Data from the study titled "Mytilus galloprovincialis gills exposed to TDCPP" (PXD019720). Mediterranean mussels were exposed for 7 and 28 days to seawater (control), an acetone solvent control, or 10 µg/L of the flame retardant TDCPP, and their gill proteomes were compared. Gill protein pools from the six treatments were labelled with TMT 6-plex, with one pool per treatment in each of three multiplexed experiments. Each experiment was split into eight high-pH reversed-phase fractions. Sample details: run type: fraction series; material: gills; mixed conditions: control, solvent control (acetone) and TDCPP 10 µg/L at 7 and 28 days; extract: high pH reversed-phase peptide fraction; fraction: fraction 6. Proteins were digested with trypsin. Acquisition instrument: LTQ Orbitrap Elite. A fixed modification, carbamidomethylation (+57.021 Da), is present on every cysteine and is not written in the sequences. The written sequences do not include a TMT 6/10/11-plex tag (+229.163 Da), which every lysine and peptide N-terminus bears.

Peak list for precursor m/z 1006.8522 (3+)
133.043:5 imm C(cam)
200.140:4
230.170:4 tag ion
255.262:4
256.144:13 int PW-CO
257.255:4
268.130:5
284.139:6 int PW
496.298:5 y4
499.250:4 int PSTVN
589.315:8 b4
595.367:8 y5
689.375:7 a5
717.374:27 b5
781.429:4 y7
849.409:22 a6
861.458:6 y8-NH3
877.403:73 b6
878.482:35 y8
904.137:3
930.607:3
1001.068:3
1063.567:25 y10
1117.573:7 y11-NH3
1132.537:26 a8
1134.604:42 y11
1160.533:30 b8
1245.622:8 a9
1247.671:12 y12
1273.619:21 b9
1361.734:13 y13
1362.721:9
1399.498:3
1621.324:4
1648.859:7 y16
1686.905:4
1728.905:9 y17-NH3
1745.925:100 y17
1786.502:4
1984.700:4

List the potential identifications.
SGTNQCPWIPSTVNIAGQPGEVHALR
Probability: 99%
Could also be: none found